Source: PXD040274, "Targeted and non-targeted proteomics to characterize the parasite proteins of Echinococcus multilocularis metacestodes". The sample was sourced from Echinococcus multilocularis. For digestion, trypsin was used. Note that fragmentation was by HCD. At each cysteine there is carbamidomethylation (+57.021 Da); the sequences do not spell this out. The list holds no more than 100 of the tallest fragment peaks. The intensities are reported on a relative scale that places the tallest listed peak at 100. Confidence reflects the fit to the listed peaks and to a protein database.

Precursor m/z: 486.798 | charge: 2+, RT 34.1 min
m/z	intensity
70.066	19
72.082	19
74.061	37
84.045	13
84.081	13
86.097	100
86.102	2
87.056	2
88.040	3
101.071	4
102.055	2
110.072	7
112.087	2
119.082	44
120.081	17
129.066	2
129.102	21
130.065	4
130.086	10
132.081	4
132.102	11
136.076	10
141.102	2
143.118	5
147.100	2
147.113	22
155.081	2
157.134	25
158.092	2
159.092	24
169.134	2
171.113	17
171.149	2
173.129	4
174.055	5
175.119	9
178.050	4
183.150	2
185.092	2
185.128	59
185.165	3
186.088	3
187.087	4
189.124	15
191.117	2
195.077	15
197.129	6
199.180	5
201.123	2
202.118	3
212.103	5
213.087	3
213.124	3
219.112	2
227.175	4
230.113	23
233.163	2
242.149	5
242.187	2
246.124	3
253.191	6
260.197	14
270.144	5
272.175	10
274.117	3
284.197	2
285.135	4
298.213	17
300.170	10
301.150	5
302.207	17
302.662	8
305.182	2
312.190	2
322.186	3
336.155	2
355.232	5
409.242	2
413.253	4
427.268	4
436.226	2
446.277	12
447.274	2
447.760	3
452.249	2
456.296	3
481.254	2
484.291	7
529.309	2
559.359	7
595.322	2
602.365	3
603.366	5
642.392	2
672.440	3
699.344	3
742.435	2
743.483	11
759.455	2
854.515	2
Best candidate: TQALLWIK
Match confidence: 0.99
PTMs: none | Elemental formula: C47H77N11O11 | Monoisotopic mass: 971.5804 Da | Cleavages seen: 6 of 7 | From protein: Solute carrier family 43 (EmuJ_000763900, A0A068YCZ1) | Protein's organism: Echinococcus multilocularis | Observed mass: 971.581 Da
Fragment ions:
mz,ion
147.113,y1
260.197,y2
446.277,y3
559.359,y4
672.440,y5
743.483,y6
230.113,b2
301.150,b3
129.102,y1-H2O
130.086,y1-NH3
242.187,y2-H2O
854.515,y7-NH3
212.103,b2-H2O
213.087,b2-NH3
74.061,a1
202.118,a2
298.213,int ALL
413.253,int LLW
484.291,int ALLW
84.045,Q-NH3 immonium
84.081,K-NH3 immonium
86.097,L/I immonium
101.071,Q immonium
159.092,W immonium